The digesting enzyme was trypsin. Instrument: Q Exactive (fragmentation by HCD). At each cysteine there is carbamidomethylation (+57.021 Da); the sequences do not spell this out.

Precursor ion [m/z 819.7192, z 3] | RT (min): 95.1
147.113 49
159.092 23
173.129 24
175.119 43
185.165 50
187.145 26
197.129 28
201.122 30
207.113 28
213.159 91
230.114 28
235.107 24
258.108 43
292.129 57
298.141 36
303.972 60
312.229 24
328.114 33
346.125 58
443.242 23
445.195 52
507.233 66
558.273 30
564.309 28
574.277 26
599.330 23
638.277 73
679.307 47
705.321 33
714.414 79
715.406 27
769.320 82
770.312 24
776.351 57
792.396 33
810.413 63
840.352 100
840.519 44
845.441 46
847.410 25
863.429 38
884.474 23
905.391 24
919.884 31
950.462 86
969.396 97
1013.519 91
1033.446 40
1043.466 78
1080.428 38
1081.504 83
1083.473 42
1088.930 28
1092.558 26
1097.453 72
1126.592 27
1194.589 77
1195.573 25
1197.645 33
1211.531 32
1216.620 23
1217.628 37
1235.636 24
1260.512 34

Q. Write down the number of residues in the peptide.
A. The peptide is 21 residues long.

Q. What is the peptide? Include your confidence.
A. LVVTQEDVELAYQEAMMNM[Oxidation]AR, probability 0.95

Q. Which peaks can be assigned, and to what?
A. 840.352 is y7 | 969.396 is y8 | 1013.519 is b9 | 213.159 is b2 | 769.320 is y6 | 638.277 is y5 | 1097.453 is y9 | 507.233 is y4 | 185.165 is a2 | 175.119 is y1 | 1080.428 is y9-17 | 1260.512 is y10 | 1197.645 is b11 | 705.321 is y6-64 | 1126.592 is b10 | 574.277 is y5-64 | 312.229 is b3 | 884.474 is b8
Looks chimeric with: DTEVLMSALSAMQDK, charge 2, m/z 819.89; its peaks: 147.113 is y1 | 346.125 is b3 | 445.195 is b4 | 679.307 is y6 | 776.351 is b7 | 792.396 is y7 | 863.429 is y8 | 950.462 is y9 | 1081.504 is y10 | 1194.589 is y11